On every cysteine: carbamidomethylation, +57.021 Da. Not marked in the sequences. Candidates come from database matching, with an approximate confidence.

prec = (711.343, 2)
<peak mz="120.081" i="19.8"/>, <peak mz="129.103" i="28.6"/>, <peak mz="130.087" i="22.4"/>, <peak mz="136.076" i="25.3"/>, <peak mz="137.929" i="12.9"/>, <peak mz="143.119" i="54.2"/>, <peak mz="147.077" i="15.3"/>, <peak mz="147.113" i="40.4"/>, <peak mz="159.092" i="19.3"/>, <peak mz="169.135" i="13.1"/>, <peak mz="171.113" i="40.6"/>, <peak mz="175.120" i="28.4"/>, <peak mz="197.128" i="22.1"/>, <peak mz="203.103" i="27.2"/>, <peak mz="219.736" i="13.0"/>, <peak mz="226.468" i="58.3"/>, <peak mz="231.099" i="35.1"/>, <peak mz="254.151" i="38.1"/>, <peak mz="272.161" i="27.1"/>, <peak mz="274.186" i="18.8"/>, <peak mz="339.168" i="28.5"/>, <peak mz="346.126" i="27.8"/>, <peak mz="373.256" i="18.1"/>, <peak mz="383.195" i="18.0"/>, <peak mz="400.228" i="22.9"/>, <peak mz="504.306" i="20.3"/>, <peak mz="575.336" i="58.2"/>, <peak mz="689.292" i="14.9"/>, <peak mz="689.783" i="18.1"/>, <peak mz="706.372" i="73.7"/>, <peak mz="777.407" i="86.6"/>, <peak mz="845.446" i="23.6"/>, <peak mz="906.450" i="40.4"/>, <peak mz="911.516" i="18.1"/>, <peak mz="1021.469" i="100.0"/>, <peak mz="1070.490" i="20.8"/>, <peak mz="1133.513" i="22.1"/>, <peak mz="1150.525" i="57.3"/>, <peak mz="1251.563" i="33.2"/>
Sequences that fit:
* GLTEDEAMAMVVR, 99%
Mods: none
Cleavages seen: 11 of 12
Matched peaks: 175.120 y(1); 274.186 y(2); 373.256 y(3); 504.306 y(4); 575.336 y(5); 706.372 y(6); 777.407 y(7); 906.450 y(8); 1021.469 y(9); 1150.525 y(10); 1251.563 y(11); 171.113 b(2); 272.161 b(3); 1133.513 y(10)-NH3; 254.151 b(3)-H2O; 383.195 b(4)-H2O; 143.119 a(2); 203.103 int TE-CO; 231.099 int TE; 346.126 int TED

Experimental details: FLAG immunoprecipitation from cell lysates; reduction with TCEP, alkylation with iodoacetamide, trypsin digestion 16 h at 37 °C, C18 cleanup; LC-MS/MS on Orbitrap, Proteome Discoverer results. Sample details: organism: Mycobacterium smegmatis; material: cell lysate immunoprecipitate; treatment: anti-FLAG pull-down; time: 12 h growth. The digesting enzyme was trypsin. Mass spectrometer: orbitrap. Fragmentation method: HCD.